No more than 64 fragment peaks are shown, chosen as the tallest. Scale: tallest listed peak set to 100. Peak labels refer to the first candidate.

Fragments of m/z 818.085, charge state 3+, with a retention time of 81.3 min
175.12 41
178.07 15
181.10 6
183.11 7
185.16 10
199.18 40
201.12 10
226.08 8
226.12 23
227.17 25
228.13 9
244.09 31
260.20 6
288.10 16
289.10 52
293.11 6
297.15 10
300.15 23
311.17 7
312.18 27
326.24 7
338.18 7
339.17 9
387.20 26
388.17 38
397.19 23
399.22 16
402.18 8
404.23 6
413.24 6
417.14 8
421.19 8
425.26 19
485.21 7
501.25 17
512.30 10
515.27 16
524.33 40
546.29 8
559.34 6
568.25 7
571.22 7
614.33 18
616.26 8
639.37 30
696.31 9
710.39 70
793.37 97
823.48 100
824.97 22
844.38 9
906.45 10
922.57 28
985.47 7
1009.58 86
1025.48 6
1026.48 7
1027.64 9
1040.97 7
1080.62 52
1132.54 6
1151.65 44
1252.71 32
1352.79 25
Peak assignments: y1 = 175.12 | y2 = 312.18 | y3 = 425.26 | y4 = 524.33 | y5 = 639.37 | y6 = 710.39 | y7 = 823.48 | y9 = 1009.58 | y10 = 1080.62 | y11 = 1151.65 | y12 = 1252.71 | b2 = 227.17 | b3 = 387.20 | b4 = 515.27 | b5 = 614.33 | y5-H2O++ = 311.17 | a2 = 199.18 | internal NE-H2O = 226.08 | internal QV = 228.13 | internal NE = 244.09 | internal C[Carbamidomethyl]Q = 289.10 | internal LAD = 300.15 | internal C[Carbamidomethyl]QV = 388.17 | internal VLAD = 399.22 | internal LC[Carbamidomethyl]Q = 402.18
Best hit: LLC[Carbamidomethyl]QVLDDNETAASVLADVIHR - 99%
PTMs: carbamidomethylation on C3
Formula: C104H174N30O36S
Theoretical neutral mass: 2451.2428 Da
Bond coverage: 15 of 21
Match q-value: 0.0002
Source protein: Inositol polyphosphate 1-phosphatase (DPMN_061919, A0A9D4HHB7)
Position in protein: 108-129
Observed mass: 2451.233 Da

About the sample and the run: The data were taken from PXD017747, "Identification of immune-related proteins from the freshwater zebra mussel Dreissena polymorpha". Source organism: Dreissena polymorpha. The proteins underwent trypsin digestion. Spectrometer: Q Exactive HF.